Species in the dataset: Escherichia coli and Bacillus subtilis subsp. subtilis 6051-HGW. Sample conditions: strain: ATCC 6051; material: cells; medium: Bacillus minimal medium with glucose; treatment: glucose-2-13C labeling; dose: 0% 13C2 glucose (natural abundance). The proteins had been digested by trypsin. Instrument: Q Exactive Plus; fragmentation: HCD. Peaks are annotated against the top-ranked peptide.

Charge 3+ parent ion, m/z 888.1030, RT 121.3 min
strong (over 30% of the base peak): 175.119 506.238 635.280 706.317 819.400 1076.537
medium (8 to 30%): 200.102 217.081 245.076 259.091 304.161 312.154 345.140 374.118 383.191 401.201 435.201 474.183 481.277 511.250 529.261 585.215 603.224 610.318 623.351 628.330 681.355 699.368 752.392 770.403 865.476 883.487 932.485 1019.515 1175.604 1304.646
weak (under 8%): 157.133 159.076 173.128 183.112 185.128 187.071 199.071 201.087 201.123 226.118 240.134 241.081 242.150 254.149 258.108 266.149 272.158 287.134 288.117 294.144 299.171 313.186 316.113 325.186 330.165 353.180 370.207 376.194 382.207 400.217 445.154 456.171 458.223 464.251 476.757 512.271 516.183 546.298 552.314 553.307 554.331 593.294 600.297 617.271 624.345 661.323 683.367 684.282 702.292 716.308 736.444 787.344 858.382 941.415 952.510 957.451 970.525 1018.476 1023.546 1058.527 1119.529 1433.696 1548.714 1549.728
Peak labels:
- y1 +R, 175.119
- y2 +E, 304.161
- y9²⁺, 511.250
- b2 +ES, 217.081
- b3 +I, 330.165
- b4 +A, 401.201
- b5 +Q, 529.261
- b6 +V, 628.330
- b7 +A, 699.368
- b8 +A, 770.403
- b9 +I, 883.487
- b10 +S, 970.525
- y2-NH3, 287.134
- b2-H2O, 199.071
- b3-H2O, 312.154
- b4-H2O, 383.191
- b6-H2O, 610.318
- b7-H2O, 681.355
- b8-H2O, 752.392
- b9-H2O, 865.476
- b10-H2O, 952.510
- b11-H2O, 1023.546
- internal-VAA, 242.150
- internal-SIA-H2O, 254.149
- internal-AAD, 258.108
- internal-SIA, 272.158
- internal-AQV, 299.171
- internal-IAQ, 313.186
- internal-ADE, 316.113
- internal-SAAD, 345.140
- internal-AQVA, 370.207
- internal-DEE, 374.118
- internal-SIAQ, 400.217
- internal-ADEE, 445.154
Sequence: ESIAQVAAISAADEEVGSLVAEAM[Oxidation]ER (90%)
PTMs: oxidation on M24; Molecular formula: C110H184N30O44S; Precursor mass error: +2.6 ppm; Intensity explained: 31%; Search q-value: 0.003; Species: Bacillus subtilis; Measured neutral mass: 2661.287 Da; Order not shown by the fragments: E1-S2, A11-G17, S18-M24